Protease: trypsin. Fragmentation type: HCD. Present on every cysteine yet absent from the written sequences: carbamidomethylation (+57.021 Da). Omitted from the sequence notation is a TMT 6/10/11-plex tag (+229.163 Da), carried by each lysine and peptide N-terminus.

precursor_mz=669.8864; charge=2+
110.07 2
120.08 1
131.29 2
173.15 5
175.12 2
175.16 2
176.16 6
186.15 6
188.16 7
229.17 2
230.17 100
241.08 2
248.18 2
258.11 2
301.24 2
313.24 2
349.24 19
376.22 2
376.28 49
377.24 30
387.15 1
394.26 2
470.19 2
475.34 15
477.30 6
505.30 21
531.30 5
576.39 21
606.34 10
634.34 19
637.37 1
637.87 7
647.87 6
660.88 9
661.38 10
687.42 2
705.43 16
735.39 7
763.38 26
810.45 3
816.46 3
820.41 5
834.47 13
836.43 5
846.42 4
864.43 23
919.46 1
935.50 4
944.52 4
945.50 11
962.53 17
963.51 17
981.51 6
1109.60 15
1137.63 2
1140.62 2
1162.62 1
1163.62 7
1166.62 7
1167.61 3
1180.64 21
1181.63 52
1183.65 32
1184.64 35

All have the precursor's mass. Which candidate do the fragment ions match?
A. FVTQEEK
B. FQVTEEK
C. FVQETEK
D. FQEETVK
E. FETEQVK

D, i.e. FQEETVK. Matched b and y fragment ions: 4 for A, 6 for B, 4 for C, 12 for D and 6 for E.

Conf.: near certain, 99%
Ion assignments: 376.28 (y1), 475.34 (y2), 576.39 (y3), 705.43 (y4), 834.47 (y5), 962.53 (y6), 377.24 (b1), 505.30 (b2), 634.34 (b3), 763.38 (b4), 864.43 (b5), 963.51 (b6), 687.42 (y4-H2O), 816.46 (y5-H2O), 944.52 (y6-H2O), 846.42 (b5-H2O), 349.24 (a1), 477.30 (a2), 606.34 (a3), 735.39 (a4), 836.43 (a5), 935.50 (a6), 660.88 (parent-H2O²⁺), 661.38 (parent-NH3²⁺), 258.11 (int QE), 387.15 (int QEE), 120.08 (imm(F)), 230.17 (tag ion)